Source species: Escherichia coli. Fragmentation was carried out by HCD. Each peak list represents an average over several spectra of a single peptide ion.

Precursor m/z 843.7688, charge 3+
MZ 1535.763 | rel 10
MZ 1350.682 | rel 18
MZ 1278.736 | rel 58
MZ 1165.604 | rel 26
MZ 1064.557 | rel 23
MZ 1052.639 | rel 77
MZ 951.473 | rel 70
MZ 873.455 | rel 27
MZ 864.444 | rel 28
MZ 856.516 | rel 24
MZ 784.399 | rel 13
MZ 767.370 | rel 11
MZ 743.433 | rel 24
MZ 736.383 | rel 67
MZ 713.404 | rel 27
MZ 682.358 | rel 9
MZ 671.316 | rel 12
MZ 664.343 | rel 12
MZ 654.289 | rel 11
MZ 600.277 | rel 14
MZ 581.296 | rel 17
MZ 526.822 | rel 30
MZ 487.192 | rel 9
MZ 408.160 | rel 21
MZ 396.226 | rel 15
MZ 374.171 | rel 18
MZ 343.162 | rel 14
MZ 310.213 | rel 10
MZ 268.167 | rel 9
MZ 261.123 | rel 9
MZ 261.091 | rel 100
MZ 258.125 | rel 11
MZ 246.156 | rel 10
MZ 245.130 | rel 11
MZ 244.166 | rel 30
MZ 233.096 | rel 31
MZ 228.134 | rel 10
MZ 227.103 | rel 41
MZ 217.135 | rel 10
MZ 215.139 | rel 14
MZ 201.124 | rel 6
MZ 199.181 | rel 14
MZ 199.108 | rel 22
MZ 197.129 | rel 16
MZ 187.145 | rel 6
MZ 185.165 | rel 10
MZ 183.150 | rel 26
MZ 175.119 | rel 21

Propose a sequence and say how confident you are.
AWDNIALPIGQGQTISQPYMVAR
Reliability: confident

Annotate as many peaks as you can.
175.119 (y1+), 246.156 (y2+), 258.125 (b2+), 268.167 (internal PIG), 343.162 (internal DNI), 396.226 (internal PIGQ), 487.192 (b4+), 581.296 (internal PIGQGQ), 600.277 (b5+), 654.289 (b6-NH3+), 671.316 (b6+), 736.383 (y6+), 767.370 (b7-NH3+), 784.399 (b7+), 864.444 (y7+), 873.455 (y16++), 951.473 (y8+), 1064.557 (y9+), 1165.604 (y10+), 1350.682 (y12+), 1535.763 (y14+)